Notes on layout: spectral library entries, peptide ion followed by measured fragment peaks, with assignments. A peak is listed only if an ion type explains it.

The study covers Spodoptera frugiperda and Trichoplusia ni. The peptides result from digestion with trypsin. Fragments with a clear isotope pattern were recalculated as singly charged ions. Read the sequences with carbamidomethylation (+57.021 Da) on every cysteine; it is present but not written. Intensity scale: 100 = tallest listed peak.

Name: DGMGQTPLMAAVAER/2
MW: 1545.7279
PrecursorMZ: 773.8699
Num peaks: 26
171.112 3 int AV
175.119 18 y1
183.149 5 int PL-CO
186.087 8 int GQ
189.069 4 int GM
211.144 5 int PL
212.103 4 int QT-H2O
230.113 3 int QT
287.134 6 y2-NH3
304.096 8 b3
313.185 5 int AAVA
361.117 5 b4
375.199 8 y3
474.266 4 y4
484.260 4 int PLMAA
545.306 7 y5
572.207 5 b6-H2O
590.225 3 b6
616.341 14 y6
747.381 16 y7
860.464 6 y8
957.518 100 y9
1040.556 3 y10-H2O
1058.566 27 y10
1225.624 3 y12-H2O
1243.647 10 y12
Confidence: confident, 99%